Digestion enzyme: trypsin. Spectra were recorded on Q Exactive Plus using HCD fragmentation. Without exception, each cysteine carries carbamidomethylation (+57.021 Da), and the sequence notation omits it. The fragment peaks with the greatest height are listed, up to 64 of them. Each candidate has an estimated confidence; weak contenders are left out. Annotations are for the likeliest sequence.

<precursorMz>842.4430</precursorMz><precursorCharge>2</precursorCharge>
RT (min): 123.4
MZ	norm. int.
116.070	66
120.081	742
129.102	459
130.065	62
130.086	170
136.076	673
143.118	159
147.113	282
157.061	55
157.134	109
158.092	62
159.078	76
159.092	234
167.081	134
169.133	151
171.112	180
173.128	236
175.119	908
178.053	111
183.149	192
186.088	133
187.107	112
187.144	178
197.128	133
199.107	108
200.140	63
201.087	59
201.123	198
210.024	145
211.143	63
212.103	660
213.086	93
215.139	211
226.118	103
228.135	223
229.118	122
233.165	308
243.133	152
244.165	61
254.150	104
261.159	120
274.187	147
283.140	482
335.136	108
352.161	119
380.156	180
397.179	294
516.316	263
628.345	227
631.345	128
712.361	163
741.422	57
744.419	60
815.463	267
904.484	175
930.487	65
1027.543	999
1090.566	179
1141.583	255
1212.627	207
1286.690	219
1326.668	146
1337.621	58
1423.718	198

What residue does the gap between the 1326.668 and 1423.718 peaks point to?
Subtraction gives 97.050, which matches the residue mass of proline (P) (97.053).

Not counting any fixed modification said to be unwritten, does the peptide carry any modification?
Nope.

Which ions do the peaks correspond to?
y1 +R = 175.119, y4 +LLD = 516.316, y5 +D = 631.345, y6 +L = 744.419, y7 +A = 815.463, y8 +D = 930.487, y9 +P = 1027.543, y10 +N = 1141.583, y11 +A = 1212.627, y12 +N = 1326.668, y13 +P = 1423.718, y13²⁺ = 712.361, b2 +LF = 261.159, y1-NH3 = 158.092, a2 = 233.165, internal-PNA = 283.140, imm F = 120.081

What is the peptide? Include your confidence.
LFPNANPDALDLLDR
How sure: 99%
Runners-up: -

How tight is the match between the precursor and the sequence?
The calculated value is m/z 842.4387, and the resulting error is +5.1 ppm.

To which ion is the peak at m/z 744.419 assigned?
The ion observed at m/z 744.419 is y6. It represents the last 6 residues (LDLLDR), charge 1+.

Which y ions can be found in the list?
y1, y4, y5, y6, y7, y8, y9, y10, y11, y12 and y13.